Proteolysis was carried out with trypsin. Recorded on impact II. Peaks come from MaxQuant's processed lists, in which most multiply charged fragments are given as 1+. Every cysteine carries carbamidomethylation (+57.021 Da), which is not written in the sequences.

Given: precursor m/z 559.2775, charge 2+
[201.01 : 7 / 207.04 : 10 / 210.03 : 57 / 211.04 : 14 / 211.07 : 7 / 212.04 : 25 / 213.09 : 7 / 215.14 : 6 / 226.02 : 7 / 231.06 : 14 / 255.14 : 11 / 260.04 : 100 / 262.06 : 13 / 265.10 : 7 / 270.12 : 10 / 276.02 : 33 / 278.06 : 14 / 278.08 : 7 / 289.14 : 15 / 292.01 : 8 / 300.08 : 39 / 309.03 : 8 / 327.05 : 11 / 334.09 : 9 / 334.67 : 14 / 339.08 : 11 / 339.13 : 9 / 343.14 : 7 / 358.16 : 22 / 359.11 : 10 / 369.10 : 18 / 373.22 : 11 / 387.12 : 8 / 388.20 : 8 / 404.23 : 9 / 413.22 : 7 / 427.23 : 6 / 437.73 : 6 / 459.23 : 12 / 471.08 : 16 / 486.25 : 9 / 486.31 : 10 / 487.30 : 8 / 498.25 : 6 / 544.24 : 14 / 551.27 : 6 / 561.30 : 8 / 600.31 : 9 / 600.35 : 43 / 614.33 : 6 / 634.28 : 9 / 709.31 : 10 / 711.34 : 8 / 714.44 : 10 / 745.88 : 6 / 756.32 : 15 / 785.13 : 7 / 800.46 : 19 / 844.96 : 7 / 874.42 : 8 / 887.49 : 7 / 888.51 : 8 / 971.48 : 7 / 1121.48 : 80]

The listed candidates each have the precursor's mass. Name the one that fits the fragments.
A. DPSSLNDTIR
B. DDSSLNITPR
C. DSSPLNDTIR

Result: B, DDSSLNITPR.

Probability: 99%
Peaks accounted for: 231.06 [b2]; 300.08 [b3-H2O]; 373.22 [y3]; 387.12 [b4-H2O]; 486.31 [y4]; 600.35 [y5]; 800.46 [y7]; 887.49 [y8]